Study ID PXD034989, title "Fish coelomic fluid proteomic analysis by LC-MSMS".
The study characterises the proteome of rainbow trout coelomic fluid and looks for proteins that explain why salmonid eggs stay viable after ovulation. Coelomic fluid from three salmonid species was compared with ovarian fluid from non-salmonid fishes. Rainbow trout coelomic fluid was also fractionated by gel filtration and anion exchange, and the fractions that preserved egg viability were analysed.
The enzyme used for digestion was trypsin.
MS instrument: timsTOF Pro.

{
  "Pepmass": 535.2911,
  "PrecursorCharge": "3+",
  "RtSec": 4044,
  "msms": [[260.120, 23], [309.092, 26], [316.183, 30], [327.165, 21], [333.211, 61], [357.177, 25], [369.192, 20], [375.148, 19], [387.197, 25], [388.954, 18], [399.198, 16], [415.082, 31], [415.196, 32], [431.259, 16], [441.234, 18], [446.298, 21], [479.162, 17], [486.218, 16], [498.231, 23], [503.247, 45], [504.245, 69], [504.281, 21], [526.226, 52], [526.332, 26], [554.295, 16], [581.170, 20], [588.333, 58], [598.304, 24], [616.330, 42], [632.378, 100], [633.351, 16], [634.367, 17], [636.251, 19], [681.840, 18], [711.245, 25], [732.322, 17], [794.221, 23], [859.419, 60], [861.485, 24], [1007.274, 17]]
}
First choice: KTGTDLQDLWISVK
Confidence in the match: 0.90
Molecular formula: C72H118N18O23 | Calculated monoisotopic mass: 1602.8617 Da | Matched intensity: 40% | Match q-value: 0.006 | Protein match: Uncharacterized protein LOC113062370 (LOC113062370, A0A6P6LTZ2) | Neutral mass: 1602.851 Da
Labelled peaks: 333.211 is y3; 446.298 is y4; 632.378 is y5; 503.247 is b5; 616.330 is b6; 859.419 is b8; 486.218 is b5-NH3; 588.333 is a6; 357.177 is internal DLQ; 415.196 is internal DLW